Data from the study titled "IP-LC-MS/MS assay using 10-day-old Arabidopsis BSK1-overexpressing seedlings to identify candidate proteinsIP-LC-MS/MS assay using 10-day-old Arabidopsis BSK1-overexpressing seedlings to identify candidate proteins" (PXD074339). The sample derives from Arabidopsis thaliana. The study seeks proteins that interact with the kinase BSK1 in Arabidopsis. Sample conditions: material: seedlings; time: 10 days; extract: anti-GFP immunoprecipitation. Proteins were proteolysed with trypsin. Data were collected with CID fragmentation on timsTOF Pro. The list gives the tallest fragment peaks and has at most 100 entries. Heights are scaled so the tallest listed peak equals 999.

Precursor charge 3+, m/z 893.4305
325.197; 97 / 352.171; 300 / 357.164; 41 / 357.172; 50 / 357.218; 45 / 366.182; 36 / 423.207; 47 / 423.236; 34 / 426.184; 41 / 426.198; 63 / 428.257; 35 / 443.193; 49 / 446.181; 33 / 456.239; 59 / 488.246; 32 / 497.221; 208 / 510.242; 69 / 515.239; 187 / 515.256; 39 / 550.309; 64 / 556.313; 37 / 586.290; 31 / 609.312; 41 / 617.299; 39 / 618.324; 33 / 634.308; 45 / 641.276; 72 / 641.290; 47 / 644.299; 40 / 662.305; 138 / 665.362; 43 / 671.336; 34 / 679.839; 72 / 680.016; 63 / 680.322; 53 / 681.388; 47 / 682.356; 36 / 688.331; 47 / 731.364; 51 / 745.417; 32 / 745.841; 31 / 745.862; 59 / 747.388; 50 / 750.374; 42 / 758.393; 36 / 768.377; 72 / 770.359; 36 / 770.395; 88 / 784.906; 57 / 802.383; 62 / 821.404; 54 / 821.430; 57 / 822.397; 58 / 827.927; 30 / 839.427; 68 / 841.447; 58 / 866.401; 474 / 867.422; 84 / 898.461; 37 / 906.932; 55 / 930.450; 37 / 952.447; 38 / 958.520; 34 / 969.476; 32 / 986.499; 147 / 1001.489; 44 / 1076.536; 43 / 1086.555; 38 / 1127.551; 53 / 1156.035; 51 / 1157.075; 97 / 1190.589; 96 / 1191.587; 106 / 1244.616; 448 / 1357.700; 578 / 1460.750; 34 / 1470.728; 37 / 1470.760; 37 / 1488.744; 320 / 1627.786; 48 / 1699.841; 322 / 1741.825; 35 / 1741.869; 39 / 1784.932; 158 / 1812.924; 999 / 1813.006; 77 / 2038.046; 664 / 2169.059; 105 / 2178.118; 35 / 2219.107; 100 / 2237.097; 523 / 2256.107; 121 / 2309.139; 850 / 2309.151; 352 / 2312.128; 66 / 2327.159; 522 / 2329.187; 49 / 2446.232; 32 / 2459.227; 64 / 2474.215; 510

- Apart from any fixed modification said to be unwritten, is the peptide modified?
  None.

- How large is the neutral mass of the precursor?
  The value is 2677.270 Da, the product of (m/z − 1.00728) and 3.

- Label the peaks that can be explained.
  1812.924 (b17), 2309.139 (b22-18), 2038.046 (b19), 1357.700 (b13), 2327.159 (b22), 2474.215 (b23), 866.401 (y7), 1244.616 (b12), 1699.841 (b16), 1488.744 (b14), 352.171 (y2), 515.239 (internal-PQMSA), 1784.932 (a17), 662.305 (internal-PQMSAF), 2256.107 (b21), 1191.587 (y10 isotope), 2169.059 (b20), 1190.589 (y10), 641.276 (y5), 510.242 (y4), 550.309 (internal-PNIPQ), 802.383 (b8), 731.364 (b7), 443.193 (internal-ENAQ), 423.207 (y3), 357.218 (b4), 1076.536 (b20-17^2+), 357.164 (internal-PQM), 617.299 (b6), 930.450 (b9), 898.461 (b17-17^2+), 1470.728 (b14-18), 428.257 (internal-KGEI), 1460.750 (a14), 2446.232 (a23)

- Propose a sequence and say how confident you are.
  - IAATMENAQKGEIMPNIPQMSAFW | confident

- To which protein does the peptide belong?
  Maltose/maltodextrin-binding periplasmic protein (malE, P0AEX9, Escherichia coli), residues 343 to 366.

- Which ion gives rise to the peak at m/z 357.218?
  At m/z 357.218: b4, corresponding to the first 4 residues (IAAT), charge 1+.

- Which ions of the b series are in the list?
  b4, b6, b7, b8, b9, b12, b13, b14, b16, b17, b19, b20, b21, b22 and b23.